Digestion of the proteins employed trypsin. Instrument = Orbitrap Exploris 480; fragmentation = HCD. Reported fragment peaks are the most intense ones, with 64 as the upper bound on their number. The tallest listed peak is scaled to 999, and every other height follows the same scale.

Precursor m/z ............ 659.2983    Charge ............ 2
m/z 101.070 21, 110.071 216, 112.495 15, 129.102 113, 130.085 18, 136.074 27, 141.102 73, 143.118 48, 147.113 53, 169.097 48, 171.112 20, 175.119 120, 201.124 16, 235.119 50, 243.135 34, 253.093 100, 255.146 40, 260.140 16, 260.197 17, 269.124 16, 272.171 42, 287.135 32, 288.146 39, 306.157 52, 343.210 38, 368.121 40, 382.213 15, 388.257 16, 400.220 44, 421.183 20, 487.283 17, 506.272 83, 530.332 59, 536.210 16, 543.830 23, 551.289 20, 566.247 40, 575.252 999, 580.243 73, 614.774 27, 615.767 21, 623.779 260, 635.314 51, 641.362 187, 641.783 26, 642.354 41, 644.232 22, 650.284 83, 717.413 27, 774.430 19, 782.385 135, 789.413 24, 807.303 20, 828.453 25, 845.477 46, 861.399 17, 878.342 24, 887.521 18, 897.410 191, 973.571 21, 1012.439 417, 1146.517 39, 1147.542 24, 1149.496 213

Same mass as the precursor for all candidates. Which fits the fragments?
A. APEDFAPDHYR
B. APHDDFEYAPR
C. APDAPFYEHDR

B
Counting the matched b and y ions gives 5 for A, 15 for B and 5 for C.

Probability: 0.99
Fragment annotation: y9++ = 575.252; y8+ = 1012.439; y10++ = 623.779; imm. H = 110.071; y9+ = 1149.496; y7+ = 897.410; y6+ = 782.385; y1+ = 175.119; int HD = 253.093; y4+ = 506.272; a2+ = 141.102; b3+ = 306.157; y5+ = 635.314; int PH = 235.119; b2+ = 169.097; y2+ = 272.171; y2-NH3+ = 255.146; y9-H2O++ = 566.247; int HDD = 368.121; b3-H2O+ = 288.146; y3+ = 343.210; imm. Y = 136.074; y10-H2O++ = 614.774; b4+ = 421.183; b5+ = 536.210